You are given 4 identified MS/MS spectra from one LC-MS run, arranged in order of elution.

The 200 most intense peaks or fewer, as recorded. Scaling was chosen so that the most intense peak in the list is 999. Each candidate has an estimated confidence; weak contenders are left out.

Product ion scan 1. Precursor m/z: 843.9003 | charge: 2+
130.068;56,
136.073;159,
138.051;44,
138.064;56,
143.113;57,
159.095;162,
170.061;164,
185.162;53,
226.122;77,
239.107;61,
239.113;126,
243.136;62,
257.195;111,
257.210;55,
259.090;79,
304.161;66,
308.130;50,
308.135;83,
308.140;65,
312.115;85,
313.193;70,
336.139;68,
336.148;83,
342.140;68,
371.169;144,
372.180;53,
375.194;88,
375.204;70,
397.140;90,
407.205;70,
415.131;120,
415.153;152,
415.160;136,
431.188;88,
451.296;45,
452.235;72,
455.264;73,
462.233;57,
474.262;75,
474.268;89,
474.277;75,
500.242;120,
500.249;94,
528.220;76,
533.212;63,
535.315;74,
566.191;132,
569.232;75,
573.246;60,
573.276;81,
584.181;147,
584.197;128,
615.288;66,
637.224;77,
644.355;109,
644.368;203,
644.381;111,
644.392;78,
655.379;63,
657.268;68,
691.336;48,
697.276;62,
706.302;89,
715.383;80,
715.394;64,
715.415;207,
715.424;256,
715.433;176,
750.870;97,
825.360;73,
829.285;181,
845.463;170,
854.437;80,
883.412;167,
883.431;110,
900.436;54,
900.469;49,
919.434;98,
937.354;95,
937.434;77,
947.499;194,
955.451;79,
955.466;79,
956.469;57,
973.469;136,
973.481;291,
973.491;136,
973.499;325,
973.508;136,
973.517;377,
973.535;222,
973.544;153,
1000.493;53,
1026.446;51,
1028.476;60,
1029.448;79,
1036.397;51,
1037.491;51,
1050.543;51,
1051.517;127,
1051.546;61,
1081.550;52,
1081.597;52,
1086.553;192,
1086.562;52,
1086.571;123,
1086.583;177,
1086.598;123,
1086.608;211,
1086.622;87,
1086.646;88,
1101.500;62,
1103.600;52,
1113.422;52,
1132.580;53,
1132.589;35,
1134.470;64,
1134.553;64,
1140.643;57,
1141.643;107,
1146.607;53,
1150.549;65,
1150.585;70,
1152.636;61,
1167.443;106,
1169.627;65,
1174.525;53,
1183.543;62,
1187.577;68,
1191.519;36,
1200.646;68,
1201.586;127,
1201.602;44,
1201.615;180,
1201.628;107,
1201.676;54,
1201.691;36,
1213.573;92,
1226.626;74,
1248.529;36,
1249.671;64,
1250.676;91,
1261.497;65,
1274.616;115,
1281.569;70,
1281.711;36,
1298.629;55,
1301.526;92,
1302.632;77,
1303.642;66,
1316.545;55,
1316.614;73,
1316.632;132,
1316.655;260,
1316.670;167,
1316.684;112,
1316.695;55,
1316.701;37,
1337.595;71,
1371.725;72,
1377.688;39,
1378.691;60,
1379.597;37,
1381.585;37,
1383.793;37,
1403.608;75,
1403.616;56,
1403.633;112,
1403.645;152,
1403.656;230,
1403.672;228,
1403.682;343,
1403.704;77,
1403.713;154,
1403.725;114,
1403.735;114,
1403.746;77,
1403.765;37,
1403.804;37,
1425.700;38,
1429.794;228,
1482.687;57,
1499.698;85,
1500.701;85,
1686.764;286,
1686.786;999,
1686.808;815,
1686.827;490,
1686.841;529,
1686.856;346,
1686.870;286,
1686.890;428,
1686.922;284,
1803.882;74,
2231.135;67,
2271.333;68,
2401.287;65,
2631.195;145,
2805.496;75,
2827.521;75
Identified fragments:
mz,ion
304.161,y2 +RE
375.194,y3 +A
474.268,y4 +V
644.368,y6 +GI
715.415,y7 +A
973.491,y9 +EE
1086.583,y10 +I
1201.615,y11 +D
1316.632,y12 +D
1403.672,y13 +S
1500.701,y14 +P
750.870,y14^2+
371.169,b3 +WPS
955.466,y9-H2O
1298.629,y12-H2O
1482.687,y14-H2O
1686.808,precursor
956.469,y9-H2O iso1
Top candidate: WPSDDIEEAGIVARE
Match confidence: 0.90
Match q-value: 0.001
Protein's organism: Homo sapiens
Observed mass: 1685.786 Da
Stretches of unproven order: G10-I11, R14-E15

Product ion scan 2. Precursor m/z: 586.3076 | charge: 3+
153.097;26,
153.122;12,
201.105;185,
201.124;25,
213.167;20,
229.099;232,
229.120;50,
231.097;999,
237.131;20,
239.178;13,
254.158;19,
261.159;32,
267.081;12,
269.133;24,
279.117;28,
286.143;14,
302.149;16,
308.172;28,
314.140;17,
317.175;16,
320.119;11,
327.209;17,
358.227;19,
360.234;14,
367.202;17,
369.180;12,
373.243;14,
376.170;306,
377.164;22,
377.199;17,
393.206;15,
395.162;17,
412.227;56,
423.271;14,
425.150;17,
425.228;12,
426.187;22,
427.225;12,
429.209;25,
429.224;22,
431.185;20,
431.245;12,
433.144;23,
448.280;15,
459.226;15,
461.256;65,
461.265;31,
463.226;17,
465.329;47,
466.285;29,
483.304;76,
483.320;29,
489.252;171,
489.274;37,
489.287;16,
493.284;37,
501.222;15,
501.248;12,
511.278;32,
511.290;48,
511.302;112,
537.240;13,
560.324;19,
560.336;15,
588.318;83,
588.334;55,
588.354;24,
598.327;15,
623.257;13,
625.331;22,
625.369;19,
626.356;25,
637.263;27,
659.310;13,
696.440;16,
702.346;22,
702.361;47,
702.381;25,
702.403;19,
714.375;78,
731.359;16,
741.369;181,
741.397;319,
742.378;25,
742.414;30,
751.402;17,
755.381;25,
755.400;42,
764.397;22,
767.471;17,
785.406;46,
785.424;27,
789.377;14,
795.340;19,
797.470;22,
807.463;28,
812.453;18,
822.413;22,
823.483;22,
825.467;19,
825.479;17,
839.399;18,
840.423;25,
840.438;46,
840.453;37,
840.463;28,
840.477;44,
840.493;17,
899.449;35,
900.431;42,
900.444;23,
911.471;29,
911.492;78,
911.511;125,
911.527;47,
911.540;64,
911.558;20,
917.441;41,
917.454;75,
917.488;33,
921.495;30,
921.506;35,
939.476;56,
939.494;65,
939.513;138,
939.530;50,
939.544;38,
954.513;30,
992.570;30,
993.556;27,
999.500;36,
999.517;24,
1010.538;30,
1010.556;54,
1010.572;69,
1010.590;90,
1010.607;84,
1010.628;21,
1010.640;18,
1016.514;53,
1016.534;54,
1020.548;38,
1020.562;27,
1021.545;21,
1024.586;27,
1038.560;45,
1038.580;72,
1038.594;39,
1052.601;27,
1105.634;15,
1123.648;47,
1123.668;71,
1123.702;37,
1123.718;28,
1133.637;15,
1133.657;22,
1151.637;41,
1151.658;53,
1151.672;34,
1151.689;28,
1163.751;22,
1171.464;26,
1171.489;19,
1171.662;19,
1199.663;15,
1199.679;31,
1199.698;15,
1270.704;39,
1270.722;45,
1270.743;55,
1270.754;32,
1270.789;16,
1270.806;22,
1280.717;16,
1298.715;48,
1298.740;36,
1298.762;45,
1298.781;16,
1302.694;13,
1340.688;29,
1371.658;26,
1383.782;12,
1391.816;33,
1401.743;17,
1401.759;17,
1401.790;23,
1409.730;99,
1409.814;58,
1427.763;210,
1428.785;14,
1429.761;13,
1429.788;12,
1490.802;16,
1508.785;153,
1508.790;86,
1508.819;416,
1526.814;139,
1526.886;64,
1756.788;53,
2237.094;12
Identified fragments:
mz,ion
231.097,y2 +PD
741.397,y7
840.453,y8 +V
954.513,y9 +N
229.099,b2 +PM
376.170,b3 +F
489.252,b4 +I
588.318,b5 +V
702.361,b6 +N
917.454,b8 +TN
1016.514,b9 +V
1340.688,b12 +PRA
1427.763,b13 +S
714.375,b13^2+
1526.814,b14 +V
412.227,y8-NH3^2+
785.406,b7-H2O
899.449,b8-H2O
900.431,b8-NH3
999.500,b9-NH3
1409.730,b13-H2O
1508.790,b14-H2O
755.400,b14-NH3^2+
201.105,a2
461.256,a4
560.324,a5
261.159,internal FI
279.117,internal MF
429.209,internal VNTN
Top candidate: PMFIVNTNVPRASVPD
Match confidence: 0.99
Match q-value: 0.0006
Protein's organism: Homo sapiens
Observed mass: 1755.901 Da
Stretches of unproven order: P1-M2, P10-A12, P15-D16

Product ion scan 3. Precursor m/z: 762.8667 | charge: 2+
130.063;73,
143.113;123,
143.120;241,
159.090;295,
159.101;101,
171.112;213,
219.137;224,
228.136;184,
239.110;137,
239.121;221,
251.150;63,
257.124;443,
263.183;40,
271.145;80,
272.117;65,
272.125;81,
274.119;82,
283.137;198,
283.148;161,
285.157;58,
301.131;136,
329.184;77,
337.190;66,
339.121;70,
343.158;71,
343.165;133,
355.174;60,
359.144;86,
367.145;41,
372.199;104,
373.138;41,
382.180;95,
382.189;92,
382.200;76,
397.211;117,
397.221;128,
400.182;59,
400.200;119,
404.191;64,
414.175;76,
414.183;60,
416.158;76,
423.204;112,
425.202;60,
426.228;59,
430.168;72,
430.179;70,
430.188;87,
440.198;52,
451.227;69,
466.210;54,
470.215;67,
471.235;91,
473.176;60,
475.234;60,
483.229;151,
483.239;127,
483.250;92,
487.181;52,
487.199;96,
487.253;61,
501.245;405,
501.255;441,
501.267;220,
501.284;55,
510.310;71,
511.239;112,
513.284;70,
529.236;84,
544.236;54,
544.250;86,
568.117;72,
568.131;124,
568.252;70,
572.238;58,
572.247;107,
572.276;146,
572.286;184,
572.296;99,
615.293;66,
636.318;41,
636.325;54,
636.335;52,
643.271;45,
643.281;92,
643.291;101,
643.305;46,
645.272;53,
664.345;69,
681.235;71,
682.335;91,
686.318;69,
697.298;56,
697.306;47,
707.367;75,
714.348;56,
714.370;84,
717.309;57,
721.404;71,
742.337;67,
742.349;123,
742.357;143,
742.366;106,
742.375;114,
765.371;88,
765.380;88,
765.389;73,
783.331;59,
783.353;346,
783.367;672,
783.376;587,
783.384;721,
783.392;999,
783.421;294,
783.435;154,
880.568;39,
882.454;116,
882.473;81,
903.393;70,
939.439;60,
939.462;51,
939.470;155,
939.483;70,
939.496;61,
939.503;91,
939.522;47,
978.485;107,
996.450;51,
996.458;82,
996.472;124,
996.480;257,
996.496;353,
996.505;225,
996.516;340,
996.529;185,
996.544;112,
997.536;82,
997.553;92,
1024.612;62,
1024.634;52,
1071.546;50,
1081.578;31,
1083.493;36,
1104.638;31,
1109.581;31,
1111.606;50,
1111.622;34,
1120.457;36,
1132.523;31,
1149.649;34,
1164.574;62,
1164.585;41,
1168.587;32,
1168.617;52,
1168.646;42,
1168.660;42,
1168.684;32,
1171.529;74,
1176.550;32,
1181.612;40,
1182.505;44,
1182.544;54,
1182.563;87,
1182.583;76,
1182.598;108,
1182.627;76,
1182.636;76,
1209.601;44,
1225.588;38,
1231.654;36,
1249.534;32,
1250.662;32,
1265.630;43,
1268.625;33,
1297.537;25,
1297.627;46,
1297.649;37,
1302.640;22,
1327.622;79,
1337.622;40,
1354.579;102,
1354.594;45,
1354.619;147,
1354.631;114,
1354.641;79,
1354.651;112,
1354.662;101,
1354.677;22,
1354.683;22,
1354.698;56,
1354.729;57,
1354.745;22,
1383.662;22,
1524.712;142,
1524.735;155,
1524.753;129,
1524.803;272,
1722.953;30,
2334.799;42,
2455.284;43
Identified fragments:
mz,ion
257.124,y2 +HT
404.191,y3 +F
501.245,y4 +P
572.286,y5 +A
686.318,y6 +N
783.376,y7 +P
882.454,y8 +V
939.470,y9 +G
996.496,y10 +G
1182.563,y11 +W
1354.619,y13 +GD
171.112,b2 +AV
228.136,b3 +G
343.158,b4 +D
529.236,b5 +W
643.281,b7 +GG
742.349,b8 +V
1268.625,b13
239.110,y2-H2O
483.239,y4-H2O
765.371,y7-H2O
978.485,y10-H2O
1164.574,y11-H2O
511.239,b5-H2O
568.252,b6-H2O
143.120,a2
1524.712,precursor
272.125,internal VGD
283.137,internal PNA
301.131,internal WGG
382.189,internal PFH
400.200,internal WGGV
416.158,internal GDWG
159.090,imm. W
Top candidate: AVGDWGGVPNAPFHT
Match confidence: 0.99
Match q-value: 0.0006
Protein's organism: Homo sapiens
Observed mass: 1523.719 Da
Stretches of unproven order: A1-V2, H14-T15

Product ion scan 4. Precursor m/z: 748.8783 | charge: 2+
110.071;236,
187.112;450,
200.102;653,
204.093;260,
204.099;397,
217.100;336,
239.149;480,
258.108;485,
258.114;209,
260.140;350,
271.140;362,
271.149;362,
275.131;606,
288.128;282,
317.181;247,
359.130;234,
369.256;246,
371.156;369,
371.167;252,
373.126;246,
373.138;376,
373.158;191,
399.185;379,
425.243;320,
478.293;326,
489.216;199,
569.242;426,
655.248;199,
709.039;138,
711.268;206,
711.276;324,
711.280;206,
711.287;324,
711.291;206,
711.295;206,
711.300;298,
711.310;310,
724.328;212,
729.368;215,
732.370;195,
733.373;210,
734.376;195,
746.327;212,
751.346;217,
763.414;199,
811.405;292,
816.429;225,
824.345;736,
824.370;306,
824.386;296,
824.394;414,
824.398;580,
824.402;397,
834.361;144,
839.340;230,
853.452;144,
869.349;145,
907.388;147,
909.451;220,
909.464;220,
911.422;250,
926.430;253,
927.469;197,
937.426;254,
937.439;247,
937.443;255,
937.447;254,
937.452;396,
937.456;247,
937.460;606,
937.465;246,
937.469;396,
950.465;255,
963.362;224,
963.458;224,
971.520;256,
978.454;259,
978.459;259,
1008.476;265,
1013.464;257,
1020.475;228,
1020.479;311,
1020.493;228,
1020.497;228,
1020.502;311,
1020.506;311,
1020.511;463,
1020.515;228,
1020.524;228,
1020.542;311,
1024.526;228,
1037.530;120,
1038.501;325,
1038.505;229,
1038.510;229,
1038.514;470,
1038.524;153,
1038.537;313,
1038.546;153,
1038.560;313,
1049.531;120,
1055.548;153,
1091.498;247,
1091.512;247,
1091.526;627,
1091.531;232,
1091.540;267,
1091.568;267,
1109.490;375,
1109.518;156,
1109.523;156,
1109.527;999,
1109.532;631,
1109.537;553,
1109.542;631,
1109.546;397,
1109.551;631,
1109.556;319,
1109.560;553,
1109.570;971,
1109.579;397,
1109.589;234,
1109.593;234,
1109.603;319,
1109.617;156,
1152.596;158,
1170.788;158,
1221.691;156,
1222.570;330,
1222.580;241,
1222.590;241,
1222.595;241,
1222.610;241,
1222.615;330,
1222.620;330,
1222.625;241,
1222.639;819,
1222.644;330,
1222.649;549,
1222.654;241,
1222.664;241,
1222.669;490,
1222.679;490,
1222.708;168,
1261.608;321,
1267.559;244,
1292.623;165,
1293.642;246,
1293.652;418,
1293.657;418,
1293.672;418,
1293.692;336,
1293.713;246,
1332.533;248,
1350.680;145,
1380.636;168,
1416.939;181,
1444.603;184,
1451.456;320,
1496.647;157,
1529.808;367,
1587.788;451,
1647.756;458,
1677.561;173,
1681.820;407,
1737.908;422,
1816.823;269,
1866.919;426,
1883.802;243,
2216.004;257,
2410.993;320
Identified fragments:
mz,ion
204.099,y2 +QG
1152.596,y12
711.287,b7
824.370,b8 +I
937.452,b9 +I
1038.501,b10 +T
1109.537,b11 +A
1222.620,b12 +I
1293.657,b13 +A
258.108,y3-NH3
1020.542,y11-NH3
1020.493,b10-H2O
1091.526,b11-H2O
260.140,a2
909.451,a9
110.071,imm. H
Top candidate: TWGDHGGIITAIAQG
Match confidence: 0.90
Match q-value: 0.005
Protein's organism: Homo sapiens
Observed mass: 1495.742 Da
Stretches of unproven order: T1-G3, D4-G7, Q14-G15

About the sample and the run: Material from Homo sapiens was analysed. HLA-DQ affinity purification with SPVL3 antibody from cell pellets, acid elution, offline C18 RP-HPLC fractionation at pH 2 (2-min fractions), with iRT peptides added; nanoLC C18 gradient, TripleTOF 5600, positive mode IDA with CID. Experimental condition: run type: fraction series; strain: IHW09090; material: HLA-homozygous B lymphoblastoid cells; medium: RPMI with 15% fetal bovine serum and sodium pyruvate; extract: HLA-DQ-bound peptides (SPVL3 antibody affinity eluate); fraction: RP-HPLC fraction 22. Protease: none. Which instrument? TripleTOF 5600.